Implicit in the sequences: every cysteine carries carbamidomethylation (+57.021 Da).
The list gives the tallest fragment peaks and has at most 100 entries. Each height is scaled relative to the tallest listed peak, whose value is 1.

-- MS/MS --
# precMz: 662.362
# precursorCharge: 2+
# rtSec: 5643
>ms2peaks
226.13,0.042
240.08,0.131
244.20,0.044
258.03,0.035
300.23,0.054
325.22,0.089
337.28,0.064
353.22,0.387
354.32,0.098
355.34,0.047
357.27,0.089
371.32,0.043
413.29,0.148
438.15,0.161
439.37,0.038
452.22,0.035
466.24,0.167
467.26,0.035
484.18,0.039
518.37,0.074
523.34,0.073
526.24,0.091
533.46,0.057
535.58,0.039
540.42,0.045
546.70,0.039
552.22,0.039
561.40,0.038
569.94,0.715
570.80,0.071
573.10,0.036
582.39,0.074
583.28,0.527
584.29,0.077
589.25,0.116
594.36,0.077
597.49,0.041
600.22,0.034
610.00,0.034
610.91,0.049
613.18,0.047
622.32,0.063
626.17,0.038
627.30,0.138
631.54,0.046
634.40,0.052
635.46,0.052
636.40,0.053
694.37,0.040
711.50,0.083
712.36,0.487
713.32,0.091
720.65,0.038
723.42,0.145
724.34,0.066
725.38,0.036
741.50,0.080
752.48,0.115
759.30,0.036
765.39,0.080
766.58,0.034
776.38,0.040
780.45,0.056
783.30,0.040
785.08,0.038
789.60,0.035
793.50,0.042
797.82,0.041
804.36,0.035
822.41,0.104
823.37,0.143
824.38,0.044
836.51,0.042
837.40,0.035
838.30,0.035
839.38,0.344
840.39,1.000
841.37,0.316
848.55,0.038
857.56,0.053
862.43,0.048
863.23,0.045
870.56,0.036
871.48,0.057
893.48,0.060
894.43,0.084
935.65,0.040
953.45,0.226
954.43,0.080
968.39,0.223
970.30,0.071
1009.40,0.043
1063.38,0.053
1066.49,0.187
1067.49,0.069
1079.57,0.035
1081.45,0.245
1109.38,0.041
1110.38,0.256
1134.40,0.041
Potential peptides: {"EQLIQEGLLDR[Label:13C(6)15N(4)]": 0.99}
Mods: a heavy SILAC label on R11
Elemental formula: C50[13C]6H96N12[15N]4O20
Theoretical neutral mass: 1322.7069 Da
Share of listed intensity explained: 45%
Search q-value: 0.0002
Order not fixed by the main ion series: E1-Q2, D10-R11
Ion assignments:
ion	m/z
y_7	840.39
y_5	583.28
y_6	712.36
b_3-H2O	353.22
y_7 isotope	841.37
y_8	953.45
y_9	1066.49
b_4-H2O	466.24
y_3	413.29
y_7-NH3	823.37
b_2-H2O	240.08
y_7-H2O	822.41
b_3-H2O isotope	354.32
y_4	526.24
y_6 isotope	713.32
b_8-NH3	894.43
y_8 isotope	954.43
b_5-H2O	594.36
y_9 isotope	1067.49
b_8-H2O	893.48
y_2	300.23
y_7-NH3 isotope	824.38
y_6-H2O	694.37
b_4	484.18
b_2	258.03

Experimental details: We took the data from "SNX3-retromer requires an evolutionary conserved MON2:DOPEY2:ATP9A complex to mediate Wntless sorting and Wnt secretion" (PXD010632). The sample comes from Homo sapiens. Sample conditions: strain: RPE-1; material: cell lysate; extract: GFP nanotrap immunoprecipitation; silac channels: GFP (light), GFP-SNX3 (medium), GFP-SNX12 (heavy). The proteins were cleaved with trypsin. Which instrument and fragmentation? LTQ Orbitrap Velos and CID. Expect fragment mass errors of up to 0.5 m/z.